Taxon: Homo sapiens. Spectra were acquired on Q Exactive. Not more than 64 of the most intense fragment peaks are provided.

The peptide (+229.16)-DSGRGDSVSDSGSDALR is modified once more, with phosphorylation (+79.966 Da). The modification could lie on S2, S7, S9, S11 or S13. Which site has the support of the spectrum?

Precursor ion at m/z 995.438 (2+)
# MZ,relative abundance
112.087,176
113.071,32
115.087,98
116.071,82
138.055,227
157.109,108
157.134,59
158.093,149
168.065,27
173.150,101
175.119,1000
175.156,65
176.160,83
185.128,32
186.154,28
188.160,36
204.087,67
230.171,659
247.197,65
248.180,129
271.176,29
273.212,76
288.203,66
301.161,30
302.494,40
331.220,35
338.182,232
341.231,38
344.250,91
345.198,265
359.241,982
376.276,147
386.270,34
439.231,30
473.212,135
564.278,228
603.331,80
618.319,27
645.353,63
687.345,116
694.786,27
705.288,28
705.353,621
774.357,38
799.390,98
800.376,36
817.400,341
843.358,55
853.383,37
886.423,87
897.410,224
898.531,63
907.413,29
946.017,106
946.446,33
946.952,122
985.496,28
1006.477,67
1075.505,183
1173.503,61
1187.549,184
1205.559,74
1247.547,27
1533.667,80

Position of the modification: S7. Written out: (+229.16)-DSGRGDS(+79.97)VSDSGSDALR. Agreement with y9 at 907.413 and y10 at 1006.477 is found for S7 but not for S9. ion(s): y7 at 705.353, y9 at 907.413 and y10 at 1006.477 | fits: S7 | does not fit: S11. The modification must be on S7, not on S2, to fit b4 at 645.353 and b6 at 817.400.

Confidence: very strong, 99%
Matched peaks: immonium R-NH3 (112.087), y1-H2O (157.109), internal AL-CO (157.134), y1-NH3 (158.093), y1 (175.119), internal AL (185.128), cleaved tag (230.171), y2-NH3 (271.176), y2 (288.203), internal SGR (301.161), y3-H2O (341.231), b1 (345.198), y3 (359.241), y6 (618.319), b4 (645.353), y7-H2O (687.345), y7 (705.353), y16-H3PO4^2+ (774.357), b6-H2O (799.390), b6-NH3 (800.376), b6 (817.400), b7-H3PO4 (886.423), y9 (907.413), p-H3PO4^2+ (946.446), b8-H3PO4 (985.496), y10 (1006.477), y11-H3PO4 (1075.505), b10-H3PO4 (1187.549), y13-H3PO4 (1247.547), b14-H3PO4 (1533.667)